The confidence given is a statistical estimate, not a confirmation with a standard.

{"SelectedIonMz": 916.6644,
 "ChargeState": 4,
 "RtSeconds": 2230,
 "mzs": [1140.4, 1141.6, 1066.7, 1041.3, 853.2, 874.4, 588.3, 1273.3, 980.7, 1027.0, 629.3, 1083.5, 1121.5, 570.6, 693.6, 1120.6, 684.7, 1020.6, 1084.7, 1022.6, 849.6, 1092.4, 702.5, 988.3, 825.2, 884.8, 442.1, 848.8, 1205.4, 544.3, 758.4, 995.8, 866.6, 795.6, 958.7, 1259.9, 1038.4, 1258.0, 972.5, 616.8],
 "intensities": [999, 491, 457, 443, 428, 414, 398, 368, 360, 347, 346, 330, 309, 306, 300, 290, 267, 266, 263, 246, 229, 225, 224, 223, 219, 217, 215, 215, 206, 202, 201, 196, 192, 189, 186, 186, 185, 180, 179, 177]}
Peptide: GLAEGDHGFHVHQFGDNTQGC(+57.02)TSAGPHFNPESKK, fairly confident
Modifications: carbamidomethylation on C21 | Mass error: -1.6 ppm | Explained intensity: 54% | Bond coverage: 12 of 33 | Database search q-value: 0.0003 | Protein: Superoxide dismutase [Cu-Zn] (SOD1, P04178) | Residues: 37-70 | Neutral mass: 3662.628 Da
Assigned peaks: y10 or y21^2+ = 1140.4, y20^2+ = 1066.7, y28^3+ = 1041.3, b16^2+ = 853.2, y5 = 588.3, y18^2+ = 980.7, b12^2+ = 629.3, y9 = 1083.5, b13^2+ = 693.6, b11 = 1120.6, y9 M+1 = 1084.7, y7 = 849.6, y6 = 702.5, b28^3+ = 988.3, y23^3+ = 848.8, y27^3+ = 995.8, b9-H2O = 866.6, b15^2+ = 795.6, y19^2+ = 1038.4

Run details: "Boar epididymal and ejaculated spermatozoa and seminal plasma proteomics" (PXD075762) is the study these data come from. Source organism: Sus scrofa domesticus. Recorded for this sample: strain: Pietrain; material: epididymal spermatozoa; health: mature fertile; fraction: gel band 17; extract: SDS extraction, SDS-PAGE in-gel tryptic digest. The proteins were cleaved with trypsin. Instrument used: LTQ Orbitrap Velos. Fragmentation used: CID. The fragment scans are low resolution (about ±0.5 m/z).